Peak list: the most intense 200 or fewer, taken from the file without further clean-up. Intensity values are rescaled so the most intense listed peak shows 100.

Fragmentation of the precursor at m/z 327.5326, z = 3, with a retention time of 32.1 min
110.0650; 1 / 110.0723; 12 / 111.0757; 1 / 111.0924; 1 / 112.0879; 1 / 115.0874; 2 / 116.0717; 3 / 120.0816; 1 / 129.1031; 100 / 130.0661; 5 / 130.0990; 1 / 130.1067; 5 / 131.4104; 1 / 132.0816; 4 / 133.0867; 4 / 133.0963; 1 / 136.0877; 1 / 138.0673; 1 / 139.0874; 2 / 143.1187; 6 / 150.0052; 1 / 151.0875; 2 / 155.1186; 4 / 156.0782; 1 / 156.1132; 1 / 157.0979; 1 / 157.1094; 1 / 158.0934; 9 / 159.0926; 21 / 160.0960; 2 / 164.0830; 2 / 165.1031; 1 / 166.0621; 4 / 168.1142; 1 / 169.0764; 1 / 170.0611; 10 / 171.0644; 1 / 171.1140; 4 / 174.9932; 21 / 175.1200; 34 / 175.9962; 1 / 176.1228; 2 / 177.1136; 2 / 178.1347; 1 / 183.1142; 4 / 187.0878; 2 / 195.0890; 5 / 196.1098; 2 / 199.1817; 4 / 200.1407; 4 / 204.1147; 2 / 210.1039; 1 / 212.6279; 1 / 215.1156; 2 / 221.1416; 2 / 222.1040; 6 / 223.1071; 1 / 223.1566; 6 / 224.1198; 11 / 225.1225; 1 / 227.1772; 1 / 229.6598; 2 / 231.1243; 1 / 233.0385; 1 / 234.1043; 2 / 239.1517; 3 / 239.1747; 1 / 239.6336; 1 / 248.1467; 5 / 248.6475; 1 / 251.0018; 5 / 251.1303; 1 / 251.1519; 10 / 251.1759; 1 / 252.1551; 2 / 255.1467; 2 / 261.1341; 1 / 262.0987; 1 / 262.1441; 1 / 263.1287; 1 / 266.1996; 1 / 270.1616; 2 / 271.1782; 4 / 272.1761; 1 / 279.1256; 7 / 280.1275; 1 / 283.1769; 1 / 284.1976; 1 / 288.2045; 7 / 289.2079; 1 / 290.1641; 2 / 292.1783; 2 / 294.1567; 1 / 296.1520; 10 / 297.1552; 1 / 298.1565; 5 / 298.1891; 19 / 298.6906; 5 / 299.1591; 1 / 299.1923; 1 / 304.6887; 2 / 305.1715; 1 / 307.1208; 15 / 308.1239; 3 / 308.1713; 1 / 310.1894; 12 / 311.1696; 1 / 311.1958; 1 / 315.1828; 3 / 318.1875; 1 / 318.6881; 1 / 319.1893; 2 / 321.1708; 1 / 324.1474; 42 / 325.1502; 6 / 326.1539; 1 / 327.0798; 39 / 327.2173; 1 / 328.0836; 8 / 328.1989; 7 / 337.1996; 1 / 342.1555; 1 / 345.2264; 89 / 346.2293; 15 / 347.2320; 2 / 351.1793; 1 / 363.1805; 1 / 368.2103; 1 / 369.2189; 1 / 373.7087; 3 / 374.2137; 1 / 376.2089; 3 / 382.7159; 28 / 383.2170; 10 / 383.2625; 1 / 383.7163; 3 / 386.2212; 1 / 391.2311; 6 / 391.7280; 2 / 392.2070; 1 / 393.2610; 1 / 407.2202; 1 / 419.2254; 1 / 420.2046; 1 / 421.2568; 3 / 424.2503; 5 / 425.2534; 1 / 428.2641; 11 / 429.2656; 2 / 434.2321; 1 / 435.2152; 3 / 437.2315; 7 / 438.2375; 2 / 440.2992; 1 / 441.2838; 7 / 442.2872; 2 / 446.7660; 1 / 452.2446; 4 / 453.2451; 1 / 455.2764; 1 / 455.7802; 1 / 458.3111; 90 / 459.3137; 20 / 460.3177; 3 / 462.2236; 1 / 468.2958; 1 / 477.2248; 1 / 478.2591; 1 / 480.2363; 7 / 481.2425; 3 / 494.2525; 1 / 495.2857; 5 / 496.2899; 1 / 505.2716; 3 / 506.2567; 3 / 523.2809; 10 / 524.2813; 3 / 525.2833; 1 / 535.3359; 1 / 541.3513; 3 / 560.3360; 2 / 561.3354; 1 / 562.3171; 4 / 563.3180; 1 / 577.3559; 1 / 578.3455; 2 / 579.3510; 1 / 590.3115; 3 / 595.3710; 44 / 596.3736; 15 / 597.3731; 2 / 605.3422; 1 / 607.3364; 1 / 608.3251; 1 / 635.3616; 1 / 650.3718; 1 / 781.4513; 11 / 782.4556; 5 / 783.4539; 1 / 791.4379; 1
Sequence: AKWHLGIR - very high
Formula: C46H73N15O9
Monoisotopic mass: 979.5716 Da
Error: +4.5 ppm
Bond coverage: 7 of 7
Labelled peaks: 110.0723 imm(H) | 111.0757 imm(H) iso1 | 112.0879 imm(R-NH3) | 143.1187 LG-CO internal | 157.1094 y1-H2O | 158.0934 y1-NH3 | 159.0926 imm(W) | 160.0960 imm(W) iso1 | 171.1140 LG internal | 175.1200 y1 | 176.1228 y1 iso1 | 183.1142 b2-NH3 | 200.1407 b2 | 223.1566 HL-CO internal | 229.6598 y4++ | 251.1519 HL internal | 252.1551 HL internal iso1 | 262.1441 b4++ | 271.1782 y2-NH3 | 284.1976 LGI internal | 288.2045 y2 | 289.2079 y2 iso1 | 296.1520 WH-CO internal | 297.1552 WH-CO internal iso1 | 298.1891 y5++ | 298.6906 y5++ iso1 | 299.1923 y5++ iso2 | 308.1713 HLG internal | 315.1828 KW internal | 318.6881 b5++ | 324.1474 WH internal | 325.1502 WH internal iso1 | 326.1539 WH internal iso2 | 327.2173 y3-H2O | 345.2264 y3 | 346.2293 y3 iso1 | 347.2320 y3 iso2 | 368.2103 b3-H2O | 382.7159 y6-NH3++ | 383.2170 y6-NH3++ iso1 | 383.7163 y6-NH3++ iso2 | 386.2212 b3 | 391.2311 y6++ | 421.2568 HLGI internal | 437.2315 WHL internal | 438.2375 WHL internal iso1 | 440.2992 y4-H2O | 441.2838 y4-NH3 | 442.2872 y4-NH3 iso1 | 446.7660 y7-NH3++ | 452.2446 KWH internal | 453.2451 KWH internal iso1 | 455.2764 y7++ | 455.7802 y7++ iso1 | 458.3111 y4 | 459.3137 y4 iso1 | 460.3177 y4 iso2 | 494.2525 WHLG internal | 495.2857 a4 | 496.2899 a4 iso1 | 505.2716 b4-H2O | 506.2567 b4-NH3 | 523.2809 b4 | 524.2813 b4 iso1 | 525.2833 b4 iso2 | 578.3455 y5-NH3 | 579.3510 y5-NH3 iso1 | 595.3710 y5 | 596.3736 y5 iso1 | 597.3731 y5 iso2 | 781.4513 y6 | 782.4556 y6 iso1 | 783.4539 y6 iso2

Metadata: The biological material was derived from Homo sapiens. Digestion protease: trypsin. How were the ions fragmented? By HCD.